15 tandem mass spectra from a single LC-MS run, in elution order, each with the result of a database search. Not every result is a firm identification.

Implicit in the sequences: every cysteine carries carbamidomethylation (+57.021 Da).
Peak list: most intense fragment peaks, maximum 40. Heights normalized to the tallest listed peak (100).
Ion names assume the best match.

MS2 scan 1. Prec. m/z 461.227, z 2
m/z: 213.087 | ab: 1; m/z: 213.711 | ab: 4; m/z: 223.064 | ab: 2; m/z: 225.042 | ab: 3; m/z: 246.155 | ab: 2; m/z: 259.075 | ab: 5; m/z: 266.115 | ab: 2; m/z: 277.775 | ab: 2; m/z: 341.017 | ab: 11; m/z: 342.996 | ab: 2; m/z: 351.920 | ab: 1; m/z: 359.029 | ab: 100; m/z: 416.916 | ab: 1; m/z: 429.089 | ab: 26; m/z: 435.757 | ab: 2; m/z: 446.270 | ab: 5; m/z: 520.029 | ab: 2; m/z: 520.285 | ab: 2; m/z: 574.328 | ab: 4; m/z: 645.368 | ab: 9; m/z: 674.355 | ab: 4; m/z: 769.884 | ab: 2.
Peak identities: 246.155: y2 +AR, 446.270: y3 +K[Lactyl], 574.328: y4 +Q, 645.368: y5 +A, 213.087: b2-CH4SO, 259.075: b2-H2O
Potential peptides:
1) EM[Oxidation]AQK[Lactyl]AR, low, 40%

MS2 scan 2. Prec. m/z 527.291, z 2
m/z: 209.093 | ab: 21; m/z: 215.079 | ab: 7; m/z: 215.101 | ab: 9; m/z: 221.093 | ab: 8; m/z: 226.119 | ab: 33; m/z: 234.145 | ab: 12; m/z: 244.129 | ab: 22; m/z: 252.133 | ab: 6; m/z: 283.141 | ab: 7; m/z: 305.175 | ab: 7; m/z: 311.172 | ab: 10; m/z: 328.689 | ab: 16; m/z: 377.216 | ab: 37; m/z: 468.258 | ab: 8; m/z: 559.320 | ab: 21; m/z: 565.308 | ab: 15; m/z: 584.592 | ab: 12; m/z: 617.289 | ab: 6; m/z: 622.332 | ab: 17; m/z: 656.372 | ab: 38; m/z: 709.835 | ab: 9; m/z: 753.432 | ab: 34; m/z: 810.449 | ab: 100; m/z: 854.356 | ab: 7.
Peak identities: 559.320: y4, 656.372: y5 +P, 328.689: y5 2+, 753.432: y6 +P, 377.216: y6 2+, 810.449: y7 +G, 244.129: b2 +DK, 226.119: b2-H2O, 283.141: b3-H2O, 252.133: int(GPP)
Potential peptides:
1) DKGPPPK[Lactyl]SR, fairly high, 85%
Mods: lactylation on K7

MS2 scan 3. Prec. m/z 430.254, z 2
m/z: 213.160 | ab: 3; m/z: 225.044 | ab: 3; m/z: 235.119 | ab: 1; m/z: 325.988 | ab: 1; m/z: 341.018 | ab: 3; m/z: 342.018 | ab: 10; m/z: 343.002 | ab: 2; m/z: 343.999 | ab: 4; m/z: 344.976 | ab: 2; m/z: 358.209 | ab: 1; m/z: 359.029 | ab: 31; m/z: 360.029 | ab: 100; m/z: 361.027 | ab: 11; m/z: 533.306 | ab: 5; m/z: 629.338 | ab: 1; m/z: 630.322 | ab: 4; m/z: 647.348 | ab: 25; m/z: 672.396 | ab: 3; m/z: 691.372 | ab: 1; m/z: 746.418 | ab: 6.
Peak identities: 533.306: y4, 647.348: y5 +N, 746.418: y6 +V, 213.160: b2 +IV, 358.209: y2-NH3, 629.338: y5-H2O, 630.322: y5-NH3
Potential peptides:
1) IVNGTK[Lactyl]R, fairly high, 90%
Mods: lactylation on K6

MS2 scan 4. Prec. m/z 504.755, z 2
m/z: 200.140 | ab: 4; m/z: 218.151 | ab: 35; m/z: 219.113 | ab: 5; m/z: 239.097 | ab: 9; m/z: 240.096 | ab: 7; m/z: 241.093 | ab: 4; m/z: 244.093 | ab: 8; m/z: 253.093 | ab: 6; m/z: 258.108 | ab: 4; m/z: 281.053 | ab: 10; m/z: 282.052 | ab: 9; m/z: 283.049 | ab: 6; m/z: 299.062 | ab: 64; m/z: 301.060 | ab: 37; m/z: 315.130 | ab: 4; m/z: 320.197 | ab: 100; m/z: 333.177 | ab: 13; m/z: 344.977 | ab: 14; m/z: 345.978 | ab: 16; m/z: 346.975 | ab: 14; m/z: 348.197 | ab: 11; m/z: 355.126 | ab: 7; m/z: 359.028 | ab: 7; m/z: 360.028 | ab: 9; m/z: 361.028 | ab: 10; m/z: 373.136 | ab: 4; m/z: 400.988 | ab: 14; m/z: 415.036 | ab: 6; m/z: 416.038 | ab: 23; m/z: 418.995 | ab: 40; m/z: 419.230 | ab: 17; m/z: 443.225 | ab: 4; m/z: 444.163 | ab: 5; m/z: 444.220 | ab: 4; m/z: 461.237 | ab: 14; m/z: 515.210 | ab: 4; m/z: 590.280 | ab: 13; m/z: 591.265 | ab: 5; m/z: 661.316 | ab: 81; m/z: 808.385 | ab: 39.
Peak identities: 218.151: y2 +AK, 333.177: y3 +D, 461.237: y4 +Q, 590.280: y5 +E, 661.316: y6 +A, 808.385: y7 +F, 348.197: b2 +K[Lactyl]F, 419.230: b3 +A, 200.140: y2-H2O, 443.225: y4-H2O, 320.197: a2, 219.113: int(FA), 240.096: int(EQ-H2O), 244.093: int(QD), 258.108: int(EQ), 315.130: int(QDA), 355.126: int(EQD-H2O), 373.136: int(EQD)
Potential peptides:
1) K[Lactyl]FAEQDAK, medium, 75%

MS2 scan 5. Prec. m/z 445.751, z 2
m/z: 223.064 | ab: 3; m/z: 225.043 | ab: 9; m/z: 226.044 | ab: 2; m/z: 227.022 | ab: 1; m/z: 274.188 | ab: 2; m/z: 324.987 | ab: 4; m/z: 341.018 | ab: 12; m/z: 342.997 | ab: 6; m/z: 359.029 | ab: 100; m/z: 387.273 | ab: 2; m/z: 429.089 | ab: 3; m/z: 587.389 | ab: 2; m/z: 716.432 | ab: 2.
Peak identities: 274.188: y2 +VR, 387.273: y3 +L, 587.389: y4 +K[Lactyl], 716.432: y5 +E
Potential peptides:
1) SSEK[Lactyl]LVR, low, 40%

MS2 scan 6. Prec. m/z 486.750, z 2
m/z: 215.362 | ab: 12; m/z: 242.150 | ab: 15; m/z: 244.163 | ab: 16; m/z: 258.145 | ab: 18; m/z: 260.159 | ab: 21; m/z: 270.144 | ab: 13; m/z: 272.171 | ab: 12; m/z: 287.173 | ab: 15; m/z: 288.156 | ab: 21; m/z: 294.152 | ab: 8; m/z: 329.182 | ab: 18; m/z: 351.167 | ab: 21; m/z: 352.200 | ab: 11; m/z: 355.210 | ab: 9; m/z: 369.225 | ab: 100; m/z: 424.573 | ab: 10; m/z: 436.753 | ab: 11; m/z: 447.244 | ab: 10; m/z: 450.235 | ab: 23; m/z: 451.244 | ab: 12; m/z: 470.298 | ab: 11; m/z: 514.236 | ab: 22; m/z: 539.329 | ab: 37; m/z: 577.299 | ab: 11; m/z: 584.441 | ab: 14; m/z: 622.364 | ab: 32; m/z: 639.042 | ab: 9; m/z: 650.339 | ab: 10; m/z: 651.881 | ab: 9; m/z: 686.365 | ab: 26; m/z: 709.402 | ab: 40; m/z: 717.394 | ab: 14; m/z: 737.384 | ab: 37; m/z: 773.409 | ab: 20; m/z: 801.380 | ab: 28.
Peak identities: 294.152: y2 +M[Oxidation]K, 351.167: y3 +G, 514.236: y4 +Y, 801.380: y6 +SK[Lactyl], 258.145: b3 +GLS, 287.173: y3-CH4SO, 450.235: y4-CH4SO, 737.384: y6-CH4SO
Potential peptides:
1) GLSK[Lactyl]YGM[Oxidation]K as its M+1 isotope, low, 40%

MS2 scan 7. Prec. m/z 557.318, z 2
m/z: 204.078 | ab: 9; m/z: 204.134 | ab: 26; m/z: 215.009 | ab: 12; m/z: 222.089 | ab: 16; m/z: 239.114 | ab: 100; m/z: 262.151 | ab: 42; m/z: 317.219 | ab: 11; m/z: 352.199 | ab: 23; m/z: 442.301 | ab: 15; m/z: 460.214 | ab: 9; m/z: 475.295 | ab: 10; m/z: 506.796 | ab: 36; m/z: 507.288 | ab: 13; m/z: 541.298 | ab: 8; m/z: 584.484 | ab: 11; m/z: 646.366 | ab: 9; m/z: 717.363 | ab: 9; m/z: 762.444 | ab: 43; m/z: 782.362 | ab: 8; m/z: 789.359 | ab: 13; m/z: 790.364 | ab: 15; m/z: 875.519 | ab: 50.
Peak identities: 204.134: y2 +GK, 317.219: y3 +L, 475.295: y5 +GT, 762.444: y7 +SK[Lactyl], 875.519: y8 +I, 506.796: y9 2+ +H, 239.114: b2 +TH, 352.199: b3 +I
Potential peptides:
1) THISK[Lactyl]GTLGK, medium, 70%

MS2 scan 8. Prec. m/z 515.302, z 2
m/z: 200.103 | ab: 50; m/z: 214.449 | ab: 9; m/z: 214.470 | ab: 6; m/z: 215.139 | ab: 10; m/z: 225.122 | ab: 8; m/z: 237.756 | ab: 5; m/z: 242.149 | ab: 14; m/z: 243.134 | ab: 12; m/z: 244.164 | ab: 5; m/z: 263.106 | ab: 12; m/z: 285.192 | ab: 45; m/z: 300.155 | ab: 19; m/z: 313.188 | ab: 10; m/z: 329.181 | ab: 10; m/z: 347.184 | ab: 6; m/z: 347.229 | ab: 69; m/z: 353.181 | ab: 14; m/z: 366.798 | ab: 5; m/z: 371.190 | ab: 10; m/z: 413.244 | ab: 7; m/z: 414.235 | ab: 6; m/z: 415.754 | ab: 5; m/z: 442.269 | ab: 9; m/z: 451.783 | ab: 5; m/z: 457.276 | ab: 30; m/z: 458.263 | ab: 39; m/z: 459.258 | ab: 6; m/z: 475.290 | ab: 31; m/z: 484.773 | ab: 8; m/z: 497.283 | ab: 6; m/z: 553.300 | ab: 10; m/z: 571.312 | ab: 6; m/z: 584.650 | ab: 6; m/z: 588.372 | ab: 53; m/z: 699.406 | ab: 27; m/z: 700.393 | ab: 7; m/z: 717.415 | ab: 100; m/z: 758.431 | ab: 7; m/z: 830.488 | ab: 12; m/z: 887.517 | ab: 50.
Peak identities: 347.229: y2 +K[Lactyl]K, 475.290: y3 +Q, 588.372: y4 +I, 717.415: y5 +E, 415.754: y6 2+ +I, 887.517: y7 +G, 200.103: b3 +AAG, 313.188: b4 +I, 457.276: y3-H2O, 458.263: y3-NH3, 699.406: y5-H2O, 700.393: y5-NH3, 285.192: a4, 215.139: int(IE-CO), 225.122: int(IE-H2O), 242.149: int(IQ), 243.134: int(IE), 300.155: int(GIE), 329.181: int(QK[Lactyl]), 353.181: int(EIQ-H2O), 371.190: int(EIQ), 442.269: int(IQK[Lactyl]), 571.312: int(EIQK[Lactyl])
Potential peptides:
1) AAGIEIQK[Lactyl]K, low, 50%
2) AAGIEIQKK[Lactyl], very low, 25%

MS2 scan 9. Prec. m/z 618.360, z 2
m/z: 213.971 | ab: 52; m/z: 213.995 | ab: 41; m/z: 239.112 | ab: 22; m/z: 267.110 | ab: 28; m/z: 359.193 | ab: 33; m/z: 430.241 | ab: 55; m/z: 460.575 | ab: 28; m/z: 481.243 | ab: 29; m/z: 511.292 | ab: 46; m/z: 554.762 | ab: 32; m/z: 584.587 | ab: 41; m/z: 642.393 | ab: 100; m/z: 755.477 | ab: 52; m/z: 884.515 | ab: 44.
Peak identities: 642.393: y5, 755.477: y6 +L, 884.515: y7 +E, 511.292: y8 2+ +H, 481.243: b4, 239.112: int(TH), 267.110: int(HE)
Potential peptides:
1) LTHELPGIK[Lactyl]R, low, 40%

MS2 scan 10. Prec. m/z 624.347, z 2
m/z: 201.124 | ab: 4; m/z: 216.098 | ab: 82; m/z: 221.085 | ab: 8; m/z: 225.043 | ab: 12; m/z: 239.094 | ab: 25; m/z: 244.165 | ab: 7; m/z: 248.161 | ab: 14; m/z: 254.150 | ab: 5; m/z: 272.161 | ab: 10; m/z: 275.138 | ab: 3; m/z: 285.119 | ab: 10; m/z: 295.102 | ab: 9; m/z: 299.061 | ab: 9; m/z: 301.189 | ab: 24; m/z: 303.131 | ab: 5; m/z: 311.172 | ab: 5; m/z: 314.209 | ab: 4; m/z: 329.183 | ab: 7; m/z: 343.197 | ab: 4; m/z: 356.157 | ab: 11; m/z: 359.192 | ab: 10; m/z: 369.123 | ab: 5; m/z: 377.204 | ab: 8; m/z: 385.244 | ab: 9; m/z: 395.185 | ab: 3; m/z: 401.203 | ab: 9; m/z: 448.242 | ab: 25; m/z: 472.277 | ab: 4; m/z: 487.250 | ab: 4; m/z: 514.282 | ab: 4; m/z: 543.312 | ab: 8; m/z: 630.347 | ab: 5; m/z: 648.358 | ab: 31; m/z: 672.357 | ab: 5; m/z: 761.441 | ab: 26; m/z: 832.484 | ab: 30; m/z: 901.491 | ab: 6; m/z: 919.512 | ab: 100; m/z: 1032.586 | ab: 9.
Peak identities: 248.161: y2 +TK, 377.204: y3 +E, 448.242: y4 +A, 648.358: y5 +K[Lactyl], 761.441: y6 +I, 832.484: y7 +A, 919.512: y8 +S, 216.098: b3 +SGA, 329.183: b4 +I, 487.250: b6 +SA, 359.192: y3-H2O, 630.347: y5-H2O, 543.312: y10-H2O 2+, 311.172: b4-H2O, 301.189: a4, 201.124: int(IS), 244.165: int(K[Lactyl]A-CO), 272.161: int(K[Lactyl]A), 314.209: int(IK[Lactyl]), 343.197: int(AISA), 385.244: int(AIK[Lactyl]), 401.203: int(K[Lactyl]AE), 472.277: int(SAIK[Lactyl])
Potential peptides:
1) SGAISAIK[Lactyl]AETK, fairly high, 90%
Mods: lactylation on K8

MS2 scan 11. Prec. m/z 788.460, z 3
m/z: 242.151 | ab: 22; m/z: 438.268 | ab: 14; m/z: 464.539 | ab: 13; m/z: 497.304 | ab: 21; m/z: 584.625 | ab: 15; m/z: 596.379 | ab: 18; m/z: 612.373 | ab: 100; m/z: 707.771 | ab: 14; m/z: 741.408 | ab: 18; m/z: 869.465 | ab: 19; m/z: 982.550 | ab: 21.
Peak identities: 612.373: y5, 741.408: y6 +E, 869.465: y7 +Q, 982.550: y8 +L, 242.151: b3 +AAV, 497.304: b6 +IAA, 596.379: b7 +V
Potential peptides:
1) AAVIAAVKPLSSSSVLQEPPAK[Lactyl]K, low, 40%

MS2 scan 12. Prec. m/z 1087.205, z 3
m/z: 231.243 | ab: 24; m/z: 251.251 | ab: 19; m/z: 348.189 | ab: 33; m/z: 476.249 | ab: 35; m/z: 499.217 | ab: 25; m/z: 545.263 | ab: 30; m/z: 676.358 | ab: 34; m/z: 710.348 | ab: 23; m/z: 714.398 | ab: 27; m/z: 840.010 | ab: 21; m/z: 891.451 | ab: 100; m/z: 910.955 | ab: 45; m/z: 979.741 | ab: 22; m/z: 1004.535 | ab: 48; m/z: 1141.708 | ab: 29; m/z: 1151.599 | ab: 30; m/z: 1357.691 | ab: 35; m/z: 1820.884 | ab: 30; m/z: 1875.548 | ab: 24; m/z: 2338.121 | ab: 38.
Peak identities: 348.189: y3 +NSK, 476.249: y4 +Q, 676.358: y5 +K[Lactyl], 891.451: y7 +SQ, 1004.535: y8 +I, 1151.599: y9 +F, 1820.884: y16, 910.955: y16 2+, 1357.691: y25 2+, 545.263: b5
Potential peptides:
1) TSENLALTGVDHSLPQDGSNAFISQK[Lactyl]QNSK as its M+1 isotope, low, 40%

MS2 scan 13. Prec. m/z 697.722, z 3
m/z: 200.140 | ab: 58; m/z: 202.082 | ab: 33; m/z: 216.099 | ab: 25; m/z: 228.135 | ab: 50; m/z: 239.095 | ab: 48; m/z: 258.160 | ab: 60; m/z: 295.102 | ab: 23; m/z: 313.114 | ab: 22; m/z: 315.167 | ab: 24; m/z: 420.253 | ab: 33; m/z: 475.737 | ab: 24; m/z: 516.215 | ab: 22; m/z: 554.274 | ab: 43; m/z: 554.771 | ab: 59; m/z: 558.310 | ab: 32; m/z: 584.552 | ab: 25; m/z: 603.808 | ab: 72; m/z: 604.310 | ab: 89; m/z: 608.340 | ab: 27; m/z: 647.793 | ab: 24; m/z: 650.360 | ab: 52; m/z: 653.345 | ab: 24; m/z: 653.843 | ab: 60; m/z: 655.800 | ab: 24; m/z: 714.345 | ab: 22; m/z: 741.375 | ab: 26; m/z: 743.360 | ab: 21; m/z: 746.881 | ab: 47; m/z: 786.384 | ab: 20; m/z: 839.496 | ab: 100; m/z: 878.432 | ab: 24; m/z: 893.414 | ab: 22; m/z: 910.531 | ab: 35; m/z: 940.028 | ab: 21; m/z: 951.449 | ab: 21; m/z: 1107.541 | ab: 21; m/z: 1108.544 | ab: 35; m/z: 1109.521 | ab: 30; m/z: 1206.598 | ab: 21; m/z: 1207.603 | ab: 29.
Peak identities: 839.496: y7, 420.253: y7 2+, 910.531: y8 +A, 714.345: b7, 951.449: b10-H2O
Potential peptides:
1) QGQETAVAPSLVAPALNKPK[Lactyl], low, 40%

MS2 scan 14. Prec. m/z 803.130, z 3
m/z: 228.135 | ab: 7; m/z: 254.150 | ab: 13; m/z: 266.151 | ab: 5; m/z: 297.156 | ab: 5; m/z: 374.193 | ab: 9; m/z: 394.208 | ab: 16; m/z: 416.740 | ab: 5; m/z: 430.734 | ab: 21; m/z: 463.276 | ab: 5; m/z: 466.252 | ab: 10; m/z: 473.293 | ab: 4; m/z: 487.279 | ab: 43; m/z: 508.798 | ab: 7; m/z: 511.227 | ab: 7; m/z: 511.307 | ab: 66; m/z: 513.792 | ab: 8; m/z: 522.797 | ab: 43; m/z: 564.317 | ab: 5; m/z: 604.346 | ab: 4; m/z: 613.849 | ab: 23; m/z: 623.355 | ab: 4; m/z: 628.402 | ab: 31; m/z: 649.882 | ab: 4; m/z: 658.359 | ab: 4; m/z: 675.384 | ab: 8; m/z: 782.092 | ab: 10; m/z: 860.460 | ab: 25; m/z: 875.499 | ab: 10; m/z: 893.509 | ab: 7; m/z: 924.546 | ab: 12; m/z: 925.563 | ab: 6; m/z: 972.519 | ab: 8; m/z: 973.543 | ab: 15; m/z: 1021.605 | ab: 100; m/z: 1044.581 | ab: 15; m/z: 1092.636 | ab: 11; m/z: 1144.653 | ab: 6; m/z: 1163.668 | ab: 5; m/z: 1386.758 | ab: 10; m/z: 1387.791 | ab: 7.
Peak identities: 628.402: y5, 924.546: y8 +PAQ, 1021.605: y9 +P, 511.307: y9 2+, 1092.636: y10 +A, 1163.668: y11 +A, 374.193: b8 2+, 860.460: b9 +L, 430.734: b9 2+, 973.543: b10 +L, 487.279: b10 2+, 1044.581: b11 +A, 522.797: b11 2+, 1386.758: b15, 513.792: b11-H2O 2+, 613.849: b13-H2O 2+, 266.151: int(APP), 297.156: int(PAQ), 394.208: int(PPAQ), 604.346: int(PPAQPL)
Potential peptides:
1) SLHSAGPPLLAVTAAPPAQPLAKK[Lactyl], very low, 25%
2) SLHSAGPPLLAVTAAPPAQPLAK[Lactyl]K, very low, 15%

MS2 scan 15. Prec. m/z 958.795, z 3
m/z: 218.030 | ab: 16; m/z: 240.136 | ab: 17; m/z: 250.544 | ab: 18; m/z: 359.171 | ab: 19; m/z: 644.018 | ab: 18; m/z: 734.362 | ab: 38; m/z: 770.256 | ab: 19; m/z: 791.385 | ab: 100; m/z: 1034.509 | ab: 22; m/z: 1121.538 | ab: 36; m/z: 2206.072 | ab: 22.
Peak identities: 734.362: y7, 791.385: y8 +G, 1034.509: y11 +SGV, 1121.538: y12 +S, 359.171: y7-NH3 2+, 240.136: int(PAA)
Potential peptides:
1) ESGFSYPNFSLPAANGLSSGVGGGGGK[Lactyl]MR as its M+1 isotope, very low, 35%

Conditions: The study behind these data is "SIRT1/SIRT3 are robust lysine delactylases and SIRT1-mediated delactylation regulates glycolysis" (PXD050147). Source species: Homo sapiens. Experimental condition: strain: HepG2; material: cells; health: hepatoblastoma; genotype: SIRT1 knockout; extract: lysine lactylation peptide enrichment (pan anti-Kla). The digesting enzyme was trypsin. Mass spectrometer: Q Exactive HF. Fragmentation method: HCD.